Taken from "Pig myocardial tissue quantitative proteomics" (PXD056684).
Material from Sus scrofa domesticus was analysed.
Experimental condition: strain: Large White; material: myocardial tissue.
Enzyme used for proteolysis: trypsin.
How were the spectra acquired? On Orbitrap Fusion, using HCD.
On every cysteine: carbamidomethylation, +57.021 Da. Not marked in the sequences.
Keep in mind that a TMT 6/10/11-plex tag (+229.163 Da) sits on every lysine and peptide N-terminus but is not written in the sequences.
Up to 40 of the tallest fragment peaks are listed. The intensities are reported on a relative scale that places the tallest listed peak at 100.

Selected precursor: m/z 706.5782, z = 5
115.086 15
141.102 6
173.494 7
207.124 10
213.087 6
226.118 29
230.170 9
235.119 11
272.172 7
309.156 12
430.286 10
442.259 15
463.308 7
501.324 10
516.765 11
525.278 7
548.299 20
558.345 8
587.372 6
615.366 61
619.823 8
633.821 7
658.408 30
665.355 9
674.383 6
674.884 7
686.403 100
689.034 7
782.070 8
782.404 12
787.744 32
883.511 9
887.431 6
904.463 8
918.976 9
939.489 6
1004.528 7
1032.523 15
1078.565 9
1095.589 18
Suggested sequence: SLAGGAPQTGVPAEARPGPQQPHPDLAAAERPR
Certainty: 90%
Also possible: none
Chemical formula: C149[13C]4H247N48[15N]O47 | Monoisotopic mass: 3527.8549 Da | Precursor mass error: -0.1 ppm | Explained intensity: 73% | Neutral mass: 3527.855 Da | Residues whose order the peaks leave open: S1-L2, P7-V11, P12-R16, P17-Q21, P22-H23, P24-D25, L26-R31, P32-R33
Peaks accounted for: 272.172 = y2 | 883.511 = y8 | 442.259 = y8++ | 1095.589 = y10 | 548.299 = y10++ | 665.355 = y12++ | 918.976 = y17++ | 787.744 = y22+++ | 430.286 = b2 | 501.324 = b3 | 558.345 = b4 | 615.366 = b5 | 686.403 = b6 | 1078.565 = y10-NH3 | 587.372 = a5 | 658.408 = a6 | 207.124 = internal-PH-CO | 213.087 = internal-PD | 226.118 = internal-PQ | 235.119 = internal-PH | 525.278 = internal-PAEAR | 230.170 = intact tag